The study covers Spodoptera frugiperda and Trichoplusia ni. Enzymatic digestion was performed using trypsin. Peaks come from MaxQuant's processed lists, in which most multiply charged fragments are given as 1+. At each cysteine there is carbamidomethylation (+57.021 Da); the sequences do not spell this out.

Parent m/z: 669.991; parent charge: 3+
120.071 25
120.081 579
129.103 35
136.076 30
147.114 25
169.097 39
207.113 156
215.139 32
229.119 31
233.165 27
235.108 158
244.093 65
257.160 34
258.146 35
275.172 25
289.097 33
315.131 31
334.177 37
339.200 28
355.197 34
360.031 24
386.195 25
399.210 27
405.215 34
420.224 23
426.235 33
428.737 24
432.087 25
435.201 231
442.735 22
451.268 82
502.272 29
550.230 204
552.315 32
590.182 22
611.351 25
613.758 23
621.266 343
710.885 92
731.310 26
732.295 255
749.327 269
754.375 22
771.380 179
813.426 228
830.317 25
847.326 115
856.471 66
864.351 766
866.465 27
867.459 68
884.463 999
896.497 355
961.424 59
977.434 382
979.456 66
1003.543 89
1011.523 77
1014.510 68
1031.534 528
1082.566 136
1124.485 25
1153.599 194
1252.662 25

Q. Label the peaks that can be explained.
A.
ion	m/z
y1 +K	147.11
y2 +Q	275.17
y3 +C	435.20
y4 +D	550.23
y5 +A	621.27
y6 +Q	749.33
y7 +D	864.35
y8 +L	977.43
b2 +IT	215.14
b4 +VH	451.27
b5 +T	552.32
b7 +FN	813.43
b8 +A	884.46
b8++	442.74
b9 +F	1031.53
y1-H2O	129.10
y2-H2O	257.16
y2-NH3	258.15
y6-H2O	731.31
y6-NH3	732.30
y7-NH3	847.33
b9-NH3	1014.51
a8	856.47
a9	1003.54
int. LD	229.12
int. DQ	244.09
int. CQ	289.10
int. DQA	315.13
immonium F	120.08

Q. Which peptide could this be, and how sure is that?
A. ITVHTFNAFLDQADCQK
Certainty: almost certain
Runners-up: n/a

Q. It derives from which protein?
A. Maestro heat-like repeat-containing protein family member 1 (LOC113506907, A0A7E5WZ73, Trichoplusia ni), residues 1259 to 1275.

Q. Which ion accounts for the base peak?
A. m/z 884.463 = b8; the first 8 residues (ITVHTFNA), charge 1+.